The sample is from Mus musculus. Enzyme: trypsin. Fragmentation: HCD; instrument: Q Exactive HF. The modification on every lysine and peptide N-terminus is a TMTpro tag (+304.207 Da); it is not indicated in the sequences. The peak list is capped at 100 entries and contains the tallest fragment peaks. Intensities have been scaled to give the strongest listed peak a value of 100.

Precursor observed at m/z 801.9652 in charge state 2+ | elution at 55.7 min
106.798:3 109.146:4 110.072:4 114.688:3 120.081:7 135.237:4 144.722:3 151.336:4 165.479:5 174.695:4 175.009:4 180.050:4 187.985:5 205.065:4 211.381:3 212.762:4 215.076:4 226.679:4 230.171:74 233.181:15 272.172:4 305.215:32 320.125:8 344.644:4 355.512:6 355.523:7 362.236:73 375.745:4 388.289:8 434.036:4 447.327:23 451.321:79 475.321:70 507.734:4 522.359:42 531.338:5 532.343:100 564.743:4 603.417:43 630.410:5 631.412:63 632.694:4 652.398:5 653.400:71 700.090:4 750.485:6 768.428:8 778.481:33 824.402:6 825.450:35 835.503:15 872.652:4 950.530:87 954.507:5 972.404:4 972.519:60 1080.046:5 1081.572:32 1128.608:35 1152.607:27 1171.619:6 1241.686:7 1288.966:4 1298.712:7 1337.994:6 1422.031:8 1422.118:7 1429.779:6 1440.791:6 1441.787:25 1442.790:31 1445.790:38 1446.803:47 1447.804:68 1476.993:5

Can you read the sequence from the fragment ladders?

Neutral mass 1601.916 Da (precursor m/z 801.9652, 2+).

The y series is read from the C-terminus and starts from water plus a proton (19.018):
y1 451.321: +432.303 = K(+304.21)
y2 522.359: +71.038 = A
y3 653.400: +131.041 = M
y4 768.428: +115.028 = D
y5 825.450: +57.022 = G
y6 972.519: +147.069 = F
y ion 1128.608: +156.089 = possibly R, or G + V
y ion 1241.686: +113.078 = L/I
Gap from the last y ion to MH+: 361.24 = G with the terminal +304.21

Stepping through the b ions from the N-terminus, beginning from a proton (1.007):
b1 362.236: +361.229 = G with the terminal +304.21
b2 475.321: +113.085 = L/I
b3 532.343: +57.022 = G
b4 631.412: +99.069 = V
b5 778.481: +147.069 = F
b6 835.503: +57.022 = G
b7 950.530: +115.027 = D
b8 1081.572: +131.042 = M
b9 1152.607: +71.035 = A
Remainder from the last b ion to MH+ minus water: 432.31 = K(+304.21)

With a calculated mass of 1601.910 Da, GIGVFGDMAK is the matched peptide. The ladders do not distinguish L from I.

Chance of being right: 99%
Fragment assignments:
imm. F	120.081
intact tag	305.215
int. FGD	320.125
b1	362.236
a2	447.327
y1	451.321
b2	475.321
y2	522.359
b3	532.343
a4	603.417
b4	631.412
y3	653.400
a5	750.485
y4	768.428
b5	778.481
y5	825.450
b6	835.503
b7	950.530
y6-18	954.507
y6	972.519
b8	1081.572
y8	1128.608
b9	1152.607
y9	1241.686